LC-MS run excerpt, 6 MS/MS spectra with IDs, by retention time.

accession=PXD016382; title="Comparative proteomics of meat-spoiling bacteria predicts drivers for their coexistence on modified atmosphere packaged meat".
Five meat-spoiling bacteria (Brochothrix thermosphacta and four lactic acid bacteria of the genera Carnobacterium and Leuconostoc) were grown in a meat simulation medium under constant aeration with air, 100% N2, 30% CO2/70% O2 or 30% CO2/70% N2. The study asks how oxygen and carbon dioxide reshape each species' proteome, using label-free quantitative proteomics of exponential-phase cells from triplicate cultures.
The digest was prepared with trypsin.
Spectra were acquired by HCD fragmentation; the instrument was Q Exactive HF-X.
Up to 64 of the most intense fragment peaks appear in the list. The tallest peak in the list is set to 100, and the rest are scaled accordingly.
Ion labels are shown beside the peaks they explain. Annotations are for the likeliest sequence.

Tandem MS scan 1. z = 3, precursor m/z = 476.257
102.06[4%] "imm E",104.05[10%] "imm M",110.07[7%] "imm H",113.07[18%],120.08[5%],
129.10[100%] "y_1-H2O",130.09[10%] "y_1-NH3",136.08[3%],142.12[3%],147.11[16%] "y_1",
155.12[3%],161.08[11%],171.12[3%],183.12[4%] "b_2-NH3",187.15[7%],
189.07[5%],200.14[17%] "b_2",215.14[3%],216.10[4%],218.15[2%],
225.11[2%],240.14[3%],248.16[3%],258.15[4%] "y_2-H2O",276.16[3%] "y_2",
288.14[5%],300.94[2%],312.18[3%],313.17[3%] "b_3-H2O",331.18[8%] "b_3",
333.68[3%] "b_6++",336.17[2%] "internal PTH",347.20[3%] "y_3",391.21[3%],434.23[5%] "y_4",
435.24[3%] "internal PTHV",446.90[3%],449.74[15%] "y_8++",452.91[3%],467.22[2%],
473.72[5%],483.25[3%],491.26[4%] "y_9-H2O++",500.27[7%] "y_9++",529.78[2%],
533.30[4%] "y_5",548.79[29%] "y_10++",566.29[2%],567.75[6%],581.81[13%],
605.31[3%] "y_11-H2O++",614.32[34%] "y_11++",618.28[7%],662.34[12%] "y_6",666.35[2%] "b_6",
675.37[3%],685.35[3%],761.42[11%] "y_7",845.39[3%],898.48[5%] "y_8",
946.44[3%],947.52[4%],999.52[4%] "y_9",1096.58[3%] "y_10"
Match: AKMPTHVEVSAEK
Confidence: 99%

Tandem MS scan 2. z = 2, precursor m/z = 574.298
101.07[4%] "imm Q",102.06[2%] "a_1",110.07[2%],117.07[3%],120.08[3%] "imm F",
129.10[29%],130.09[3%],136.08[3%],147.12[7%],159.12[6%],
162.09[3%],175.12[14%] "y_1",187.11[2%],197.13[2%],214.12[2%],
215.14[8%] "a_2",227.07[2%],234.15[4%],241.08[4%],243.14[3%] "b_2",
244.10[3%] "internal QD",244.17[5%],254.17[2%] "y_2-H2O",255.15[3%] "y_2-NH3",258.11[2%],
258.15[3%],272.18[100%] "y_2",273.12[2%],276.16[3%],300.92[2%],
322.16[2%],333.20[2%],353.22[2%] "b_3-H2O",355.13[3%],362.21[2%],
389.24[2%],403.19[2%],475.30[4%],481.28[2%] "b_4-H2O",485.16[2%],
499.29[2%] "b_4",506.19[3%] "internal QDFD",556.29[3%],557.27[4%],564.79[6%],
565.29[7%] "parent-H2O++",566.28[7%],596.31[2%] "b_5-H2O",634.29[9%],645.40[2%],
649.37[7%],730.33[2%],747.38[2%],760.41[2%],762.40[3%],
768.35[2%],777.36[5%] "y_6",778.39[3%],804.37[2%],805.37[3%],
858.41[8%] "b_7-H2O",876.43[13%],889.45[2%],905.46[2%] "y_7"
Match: EIKQDFDPR
Confidence: 98%

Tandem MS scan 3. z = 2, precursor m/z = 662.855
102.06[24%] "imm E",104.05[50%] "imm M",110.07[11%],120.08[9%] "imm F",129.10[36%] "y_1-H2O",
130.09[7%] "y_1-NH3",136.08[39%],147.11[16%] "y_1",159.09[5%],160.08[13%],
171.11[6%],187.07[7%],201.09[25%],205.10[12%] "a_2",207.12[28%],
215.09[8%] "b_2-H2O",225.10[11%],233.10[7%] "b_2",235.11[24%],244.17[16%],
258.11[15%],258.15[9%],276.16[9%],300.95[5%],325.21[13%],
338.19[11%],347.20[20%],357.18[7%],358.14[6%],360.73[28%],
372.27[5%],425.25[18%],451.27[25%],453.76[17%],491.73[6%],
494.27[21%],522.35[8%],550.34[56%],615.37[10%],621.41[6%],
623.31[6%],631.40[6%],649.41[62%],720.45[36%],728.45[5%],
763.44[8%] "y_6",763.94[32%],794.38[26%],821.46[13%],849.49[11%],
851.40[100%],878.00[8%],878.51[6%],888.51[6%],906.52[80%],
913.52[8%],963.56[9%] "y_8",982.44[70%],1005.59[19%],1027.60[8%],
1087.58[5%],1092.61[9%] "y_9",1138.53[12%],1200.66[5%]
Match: MTESIDLQFIK
Confidence: 90%

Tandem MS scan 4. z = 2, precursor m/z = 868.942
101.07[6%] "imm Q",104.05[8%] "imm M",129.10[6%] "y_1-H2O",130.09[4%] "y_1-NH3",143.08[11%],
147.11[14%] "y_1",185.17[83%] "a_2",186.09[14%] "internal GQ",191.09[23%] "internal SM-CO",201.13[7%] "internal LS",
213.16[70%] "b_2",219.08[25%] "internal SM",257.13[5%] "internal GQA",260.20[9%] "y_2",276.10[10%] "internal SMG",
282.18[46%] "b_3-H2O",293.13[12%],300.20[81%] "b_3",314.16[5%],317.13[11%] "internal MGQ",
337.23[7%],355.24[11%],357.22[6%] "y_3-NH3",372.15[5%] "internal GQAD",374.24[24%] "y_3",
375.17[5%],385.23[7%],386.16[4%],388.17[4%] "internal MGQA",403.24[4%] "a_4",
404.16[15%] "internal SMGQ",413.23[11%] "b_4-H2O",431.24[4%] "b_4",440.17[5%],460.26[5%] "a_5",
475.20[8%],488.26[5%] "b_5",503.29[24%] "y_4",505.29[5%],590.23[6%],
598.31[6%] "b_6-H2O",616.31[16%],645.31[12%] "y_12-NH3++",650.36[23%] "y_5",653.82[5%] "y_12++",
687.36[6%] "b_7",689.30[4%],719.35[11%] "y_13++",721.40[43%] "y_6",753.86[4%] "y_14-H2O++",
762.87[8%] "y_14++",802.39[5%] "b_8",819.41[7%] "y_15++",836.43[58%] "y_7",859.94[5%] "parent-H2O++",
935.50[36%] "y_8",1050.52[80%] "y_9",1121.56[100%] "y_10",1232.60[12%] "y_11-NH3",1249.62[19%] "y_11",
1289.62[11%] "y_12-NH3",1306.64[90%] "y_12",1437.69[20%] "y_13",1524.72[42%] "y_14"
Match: VLSMGQADVDAFENLK
Confidence: 99%

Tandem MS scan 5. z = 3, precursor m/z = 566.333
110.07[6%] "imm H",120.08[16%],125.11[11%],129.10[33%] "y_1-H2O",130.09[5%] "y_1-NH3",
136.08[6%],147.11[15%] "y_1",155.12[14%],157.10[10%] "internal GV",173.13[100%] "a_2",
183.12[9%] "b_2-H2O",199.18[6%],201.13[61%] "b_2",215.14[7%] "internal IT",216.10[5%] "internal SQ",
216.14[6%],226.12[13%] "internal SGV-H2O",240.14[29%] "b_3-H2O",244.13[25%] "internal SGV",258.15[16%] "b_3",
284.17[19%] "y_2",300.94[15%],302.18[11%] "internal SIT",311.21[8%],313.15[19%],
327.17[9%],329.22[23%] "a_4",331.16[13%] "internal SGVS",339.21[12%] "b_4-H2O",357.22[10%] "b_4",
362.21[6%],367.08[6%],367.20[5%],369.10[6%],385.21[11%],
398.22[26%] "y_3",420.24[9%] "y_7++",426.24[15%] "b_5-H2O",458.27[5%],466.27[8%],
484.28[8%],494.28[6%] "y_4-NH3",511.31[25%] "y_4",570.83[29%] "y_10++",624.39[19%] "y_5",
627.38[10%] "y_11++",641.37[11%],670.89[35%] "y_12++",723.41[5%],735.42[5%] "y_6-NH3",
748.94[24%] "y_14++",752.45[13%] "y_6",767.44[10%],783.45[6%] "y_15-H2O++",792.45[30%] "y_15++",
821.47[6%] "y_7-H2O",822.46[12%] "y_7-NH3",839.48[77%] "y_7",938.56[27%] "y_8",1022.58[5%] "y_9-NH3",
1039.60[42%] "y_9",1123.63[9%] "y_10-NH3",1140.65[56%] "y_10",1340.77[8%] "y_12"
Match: LSGVSITTVSQILNHK
Confidence: 99%

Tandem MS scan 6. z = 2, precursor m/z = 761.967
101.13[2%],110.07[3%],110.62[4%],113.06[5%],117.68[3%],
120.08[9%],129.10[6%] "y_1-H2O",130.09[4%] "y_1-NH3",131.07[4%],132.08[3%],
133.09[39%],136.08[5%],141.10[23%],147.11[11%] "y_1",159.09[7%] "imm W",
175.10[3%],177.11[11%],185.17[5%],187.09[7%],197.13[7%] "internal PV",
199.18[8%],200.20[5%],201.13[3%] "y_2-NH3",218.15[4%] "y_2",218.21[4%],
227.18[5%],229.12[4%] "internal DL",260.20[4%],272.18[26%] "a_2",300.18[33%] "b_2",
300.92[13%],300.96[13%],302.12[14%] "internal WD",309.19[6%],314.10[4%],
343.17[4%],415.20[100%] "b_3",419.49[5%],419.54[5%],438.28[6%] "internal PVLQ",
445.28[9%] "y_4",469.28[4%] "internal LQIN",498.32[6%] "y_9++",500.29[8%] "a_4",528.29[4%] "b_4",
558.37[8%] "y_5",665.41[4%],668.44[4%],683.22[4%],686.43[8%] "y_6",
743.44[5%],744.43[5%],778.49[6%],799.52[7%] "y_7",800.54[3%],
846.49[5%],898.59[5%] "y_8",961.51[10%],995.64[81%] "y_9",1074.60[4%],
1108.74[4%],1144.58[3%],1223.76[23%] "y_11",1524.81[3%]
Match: LWDLPVLQINIAK
Confidence: 99%